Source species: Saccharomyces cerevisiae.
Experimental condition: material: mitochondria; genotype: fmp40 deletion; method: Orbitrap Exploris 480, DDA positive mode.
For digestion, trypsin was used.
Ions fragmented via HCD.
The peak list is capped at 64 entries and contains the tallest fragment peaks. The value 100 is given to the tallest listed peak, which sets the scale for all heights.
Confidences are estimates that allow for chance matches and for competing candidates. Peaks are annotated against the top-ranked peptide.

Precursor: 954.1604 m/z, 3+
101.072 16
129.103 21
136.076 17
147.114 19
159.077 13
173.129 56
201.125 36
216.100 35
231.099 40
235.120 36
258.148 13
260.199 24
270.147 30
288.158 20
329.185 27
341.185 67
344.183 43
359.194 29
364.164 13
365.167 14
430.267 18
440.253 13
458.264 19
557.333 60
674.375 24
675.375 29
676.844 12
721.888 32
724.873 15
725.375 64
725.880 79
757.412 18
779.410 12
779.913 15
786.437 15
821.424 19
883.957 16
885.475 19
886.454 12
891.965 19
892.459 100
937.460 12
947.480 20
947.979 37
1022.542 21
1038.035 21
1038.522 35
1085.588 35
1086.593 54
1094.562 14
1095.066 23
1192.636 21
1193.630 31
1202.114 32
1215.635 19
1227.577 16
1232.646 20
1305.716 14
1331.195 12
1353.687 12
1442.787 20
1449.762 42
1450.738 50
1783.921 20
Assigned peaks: 147.114 y1 +K, 260.199 y2 +I, 557.333 y5 +PAE, 757.412 y7 +AE, 885.475 y8 +Q, 1022.542 y9 +H, 1192.636 y11 +GL, 1305.716 y12 +L, 1442.787 y13 +H, 721.888 y13++, 779.410 y14++ +N[Deamidated], 1783.921 y16 +PE, 892.459 y16++, 1094.562 y19++ +LYQ, 1202.114 y21++ +SQ, 201.125 b2 +SL, 288.158 b3 +S, 359.194 b4 +A, 458.264 b5 +V, 786.437 b8 +SQL, 129.103 y1-H2O, 947.480 y17-H2O++, 947.979 y17-NH3++, 270.147 b3-H2O, 341.185 b4-H2O, 440.253 b5-H2O, 173.129 a2, 430.267 a5, 159.077 internal SA, 216.100 internal SQ, 258.148 internal SAV, 329.185 internal SQL, 101.072 Imm-Q, 136.076 Imm-Y, 779.913 y14++ isotope, 1095.066 y19++ isotope, 1193.630 y11 isotope
Assignment: SLSAVSQLYQPEN[Deamidated]HLGLHQAEPAEIK
Estimated probability: 98%
Elemental formula: C126H198N34O42 | Calculated mass: 2859.4403 Da | Precursor mass error: +6.7 ppm | Backbone bonds with an ion: 17 of 25 | Source protein: Rotenone-insensitive NADH-ubiquinone oxidoreductase, mitochondrial (NDI1, P32340) | Neutral mass: 2859.459 Da | Order not shown by the fragments: S1-L2, S6-Q7, Y9-Q10, P11-E12, G16-L17, A20-E21, P22-E24